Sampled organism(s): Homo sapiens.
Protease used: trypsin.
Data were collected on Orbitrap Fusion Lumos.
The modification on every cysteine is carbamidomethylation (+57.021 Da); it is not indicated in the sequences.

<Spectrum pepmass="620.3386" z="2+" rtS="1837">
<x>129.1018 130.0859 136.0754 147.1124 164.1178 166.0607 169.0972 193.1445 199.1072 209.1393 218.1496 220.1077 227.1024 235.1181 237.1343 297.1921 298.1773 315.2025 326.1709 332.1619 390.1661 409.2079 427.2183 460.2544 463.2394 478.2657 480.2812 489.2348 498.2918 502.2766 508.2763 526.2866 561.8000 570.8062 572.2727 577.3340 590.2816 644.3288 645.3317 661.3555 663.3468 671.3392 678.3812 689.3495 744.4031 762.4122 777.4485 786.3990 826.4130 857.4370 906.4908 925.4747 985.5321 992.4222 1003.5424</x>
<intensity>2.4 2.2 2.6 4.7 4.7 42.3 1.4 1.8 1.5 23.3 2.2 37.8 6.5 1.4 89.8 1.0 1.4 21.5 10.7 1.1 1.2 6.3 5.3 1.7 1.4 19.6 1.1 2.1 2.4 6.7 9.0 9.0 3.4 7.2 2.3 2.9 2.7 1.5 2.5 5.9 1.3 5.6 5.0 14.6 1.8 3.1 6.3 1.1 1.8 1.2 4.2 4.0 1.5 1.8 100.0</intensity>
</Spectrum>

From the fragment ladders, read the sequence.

The neutral mass calculated from the precursor m/z 620.3386 and charge 2+ is 1238.663 Da.

y ions, from the C-terminus, starting at water plus a proton (19.018):
y1 147.1124: +128.0946 = K
y2 218.1496: +71.0372 = A
y3 315.2025: +97.0529 = P
y4 478.2657: +163.0632 = Y
y5 577.3340: +99.0683 = V
y6 678.3812: +101.0472 = T
y7 777.4485: +99.0673 = V
y8 906.4908: +129.0423 = a gap consistent with E
y9 1003.5424: +97.0516 = P
Subtracting the last y ion from MH+: 236.13 = a mass that would fit H + V

Starting from a proton (1.007), the b series reads from the N-terminus:
b2 237.1343: +236.1270 = a mass that would fit H + V
b ion 663.3468: +426.2125 = an open gap
b ion 762.4122: +99.0654 = V
b ion 925.4747: +163.0625 = Y
Subtract the last b ion from the whole peptide (MH+, less water): 296.18 = an open gap

Together the steps give (236.1270 Da)P(129.0423 Da)VTVYPAK, with each open stretch written as its mass.

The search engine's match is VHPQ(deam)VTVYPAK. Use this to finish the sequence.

Gap 236.1270 -> VH (236.127)
Gap 129.0423 -> Q(deam) (129.043)
Its calculated mass is 1238.666 Da, and the precursor gives 1238.663.

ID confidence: near certain
Matched peaks:
y9: 1003.5424
b2: 237.1343
a2: 209.1393
y3: 315.2025
y4: 478.2657
int PQ(deam)VTVY: 689.3495
int PQ(deam)V: 326.1709
int PQ(deam)VTV: 526.2866
y10²⁺: 570.8062
y9²⁺: 502.2766
int PQ(deam): 227.1024
y7: 777.4485
y6-NH3: 661.3555
int PQ(deam)VT: 427.2183
y6: 678.3812
y1: 147.1124
y8: 906.4908
b8: 925.4747
y10-H2O²⁺: 561.8000
b7: 762.4122
y5: 577.3340
immonium Y: 136.0754
b6-H2O: 645.3317
y1-H2O: 129.1018
y2: 218.1496
y1-NH3: 130.0859
b7-H2O: 744.4031
y4-H2O: 460.2544
y9-H2O: 985.5321
int PQ(deam)-CO: 199.1072
y3-NH3: 298.1773
int PA: 169.0972
b8²⁺: 463.2394
int HP: 235.1181
b6: 663.3468
int YPA: 332.1619
y3-H2O: 297.1921